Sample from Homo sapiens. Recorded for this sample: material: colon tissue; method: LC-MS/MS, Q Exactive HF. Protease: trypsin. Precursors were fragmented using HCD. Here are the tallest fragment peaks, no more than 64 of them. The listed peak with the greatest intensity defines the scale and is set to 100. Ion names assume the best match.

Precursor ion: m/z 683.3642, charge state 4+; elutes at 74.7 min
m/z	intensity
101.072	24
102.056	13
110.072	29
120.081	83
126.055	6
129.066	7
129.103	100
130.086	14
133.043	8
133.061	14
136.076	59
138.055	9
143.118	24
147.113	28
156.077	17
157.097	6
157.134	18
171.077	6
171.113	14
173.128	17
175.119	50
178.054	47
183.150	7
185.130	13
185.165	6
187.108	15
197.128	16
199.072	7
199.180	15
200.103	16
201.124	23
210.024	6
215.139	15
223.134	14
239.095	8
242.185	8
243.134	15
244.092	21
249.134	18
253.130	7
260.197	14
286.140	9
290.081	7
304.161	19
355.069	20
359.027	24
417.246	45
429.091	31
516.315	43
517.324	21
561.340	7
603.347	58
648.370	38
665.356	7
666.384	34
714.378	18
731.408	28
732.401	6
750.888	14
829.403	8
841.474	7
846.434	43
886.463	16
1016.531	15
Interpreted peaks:
ion	m/z
y1	175.119
y2	304.161
y3	417.246
y4	516.315
y5	603.347
y6	731.408
y7	846.434
y9	1016.531
b2	242.185
b7	841.474
b12^2	750.888
b15^2	886.463
y6-17	714.378
y7-17	829.403
GID internal	286.140
imm(Q)	101.072
imm(E)	102.056
imm(C(cam))	133.043
Sequence: IKDKNELKEIC(cam)ELTGIDQSVLER (prob. 98%)
PTMs: carbamidomethylation on C11
Monoisotopic mass: 2729.4269 Da
Matched intensity: 31%
Bond coverage: 12 of 22
Protein: Unconventional myosin-Ib (MYO1B, O43795)
Protein positions: 300-322
Organism: Homo sapiens